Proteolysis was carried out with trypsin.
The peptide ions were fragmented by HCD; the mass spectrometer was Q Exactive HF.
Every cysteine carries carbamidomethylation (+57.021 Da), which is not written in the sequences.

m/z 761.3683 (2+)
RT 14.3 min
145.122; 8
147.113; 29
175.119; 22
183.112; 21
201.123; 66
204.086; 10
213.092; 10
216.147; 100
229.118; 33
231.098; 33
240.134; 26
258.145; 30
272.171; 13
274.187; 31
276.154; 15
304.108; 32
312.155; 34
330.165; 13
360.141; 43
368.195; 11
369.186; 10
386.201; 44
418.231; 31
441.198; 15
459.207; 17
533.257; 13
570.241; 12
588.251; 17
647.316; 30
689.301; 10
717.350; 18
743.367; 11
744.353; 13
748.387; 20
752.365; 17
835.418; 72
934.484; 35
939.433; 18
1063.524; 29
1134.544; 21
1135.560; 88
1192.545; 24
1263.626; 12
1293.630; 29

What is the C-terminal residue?
It is lysine (K).

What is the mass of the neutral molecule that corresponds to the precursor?
Take the m/z, subtract 1.00728, multiply what remains by 2, and you get 1520.722 Da.

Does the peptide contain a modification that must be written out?
No.

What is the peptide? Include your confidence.
EVTEEVSSKDAAEK, 99%

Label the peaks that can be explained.
m/z 147.113: y1
m/z 276.154: y2
m/z 418.231: y4
m/z 533.257: y5
m/z 748.387: y7
m/z 835.418: y8
m/z 934.484: y9
m/z 1063.524: y10
m/z 1293.630: y12
m/z 647.316: y12 2+
m/z 229.118: b2
m/z 330.165: b3
m/z 459.207: b4
m/z 588.251: b5
m/z 258.145: y2-H2O
m/z 312.155: b3-H2O
m/z 441.198: b4-H2O
m/z 570.241: b5-H2O
m/z 201.123: a2
m/z 752.365: parent-H2O 2+
m/z 231.098: int(TE)
m/z 360.141: int(TEE)
m/z 386.201: int(KDAA)

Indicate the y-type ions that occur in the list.
y1, y2, y4, y5, y7, y8, y9, y10 and y12.

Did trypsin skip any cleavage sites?
It contains 1, located after K9.

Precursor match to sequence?
Against the calculated m/z of 761.3676, the error is +1.0 ppm.

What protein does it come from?
Chromogranin-A (CHGA, P05059), residues 119 to 132 (shared; other genes: 1).